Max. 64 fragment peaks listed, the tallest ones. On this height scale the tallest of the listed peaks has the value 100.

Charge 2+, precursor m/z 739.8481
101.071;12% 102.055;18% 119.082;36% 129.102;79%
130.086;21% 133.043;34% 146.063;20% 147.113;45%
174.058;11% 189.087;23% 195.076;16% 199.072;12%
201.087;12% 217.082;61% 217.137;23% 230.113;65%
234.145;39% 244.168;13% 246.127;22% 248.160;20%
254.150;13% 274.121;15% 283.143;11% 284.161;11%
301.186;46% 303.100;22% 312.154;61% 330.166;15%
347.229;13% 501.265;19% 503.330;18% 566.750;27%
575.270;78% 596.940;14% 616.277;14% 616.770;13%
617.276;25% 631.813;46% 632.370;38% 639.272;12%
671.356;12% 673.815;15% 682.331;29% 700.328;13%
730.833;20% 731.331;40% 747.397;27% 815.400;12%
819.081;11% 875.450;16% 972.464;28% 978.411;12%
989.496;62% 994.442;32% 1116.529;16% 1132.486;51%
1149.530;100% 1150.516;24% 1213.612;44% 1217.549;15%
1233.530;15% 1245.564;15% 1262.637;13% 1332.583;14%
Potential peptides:
* DTIC(cam)NQDERISK	99%
Theoretical neutral mass: 1477.6831 Da; Explained intensity: 59%; From protein: Coronin-1C (CORO1C, Q9ULV4); Species: Homo sapiens; Neutral mass: 1477.682 Da
Explained peaks: y1 at 147.113, y2 at 234.145, y3 at 347.229, y4 at 503.330, y5 at 632.370, y6 at 747.397, y7 at 875.450, y8 at 989.496, y9 at 1149.530, y9^2 at 575.270, y10^2 at 631.813, y11^2 at 682.331, b2 at 217.082, b3 at 330.166, b10 at 1245.564, b11 at 1332.583, y1-H2O at 129.102, y1-NH3 at 130.086, y8-NH3 at 972.464, y9-NH3^2 at 566.750, y11-NH3^2 at 673.815, b2-H2O at 199.072, b3-H2O at 312.154, a2 at 189.087, prec-NH3^2 at 731.331, internal IC(cam)-CO at 246.127, internal IC(cam) at 274.121, immonium Q at 101.071, immonium E at 102.055, immonium C(cam) at 133.043

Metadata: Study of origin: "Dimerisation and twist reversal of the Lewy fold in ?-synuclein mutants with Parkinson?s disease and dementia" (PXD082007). Sampled organism(s): Homo sapiens. Conditions of this sample: material: brain; extract: sarkosyl-insoluble fraction; method: label-free LC-MS/MS, Q Exactive Plus. The digest was prepared with trypsin. Frag. method: HCD.